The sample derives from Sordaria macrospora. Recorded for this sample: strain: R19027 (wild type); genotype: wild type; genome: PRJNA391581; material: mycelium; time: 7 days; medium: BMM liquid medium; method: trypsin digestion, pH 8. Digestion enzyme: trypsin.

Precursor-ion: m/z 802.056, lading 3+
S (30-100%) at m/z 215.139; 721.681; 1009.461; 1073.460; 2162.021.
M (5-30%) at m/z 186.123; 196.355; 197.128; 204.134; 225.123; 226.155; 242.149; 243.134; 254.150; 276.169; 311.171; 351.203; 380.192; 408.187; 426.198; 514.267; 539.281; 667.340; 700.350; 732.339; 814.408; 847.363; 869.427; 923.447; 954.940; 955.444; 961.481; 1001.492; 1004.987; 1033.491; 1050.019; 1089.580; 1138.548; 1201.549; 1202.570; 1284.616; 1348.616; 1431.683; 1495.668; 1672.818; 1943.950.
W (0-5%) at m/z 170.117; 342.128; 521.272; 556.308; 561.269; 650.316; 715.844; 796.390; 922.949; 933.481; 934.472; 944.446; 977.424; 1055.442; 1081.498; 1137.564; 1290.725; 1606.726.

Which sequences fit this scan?
EIPGVGDLQFFKPEDM(ox)AYFGK, probability 0.99

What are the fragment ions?
1073.460 [y9], 215.139 [a2], 1009.461 [y9-CH4SO], 2162.021 [y19], 426.198 [int(PGVGD)], 351.203 [y3], 204.134 [y2], 254.150 [int(PGV)], 226.155 [int(KP)], 243.134 [b2], 514.267 [y4], 1202.570 [precursor^2+], 1495.668 [y12], 1201.549 [y10], 1431.683 [y12-CH4SO], 1348.616 [y11], 1943.950 [y17-CH4SO], 847.363 [y7], 276.169 [int(FK)], 954.940 [y16^2+], 1284.616 [y11-CH4SO], 311.171 [int(PGVG)], 1672.818 [b15], 242.149 [int(LQ)], 732.339 [y6], 186.123 [y2-H2O], 539.281 [int(PGVGDL)], 225.123 [b2-H2O], 342.128 [int(PED)], 922.949 [y16-CH4SO^2+], 650.316 [b7-H2O], 1081.498 [y19^2+], 1606.726 [y13-NH3], 796.390 [precursor-NH3^3+], 1055.442 [y9-H2O]

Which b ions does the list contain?
b2 and b15.

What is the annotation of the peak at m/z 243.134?
mz=243.134; ion=b2; description=the first 2 residues (EI), charge 1+

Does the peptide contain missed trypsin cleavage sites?
Zero missed sites.

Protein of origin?
TOG domain-containing protein (SMACR_00424, A0A8S8ZUL2), residues 371 to 391.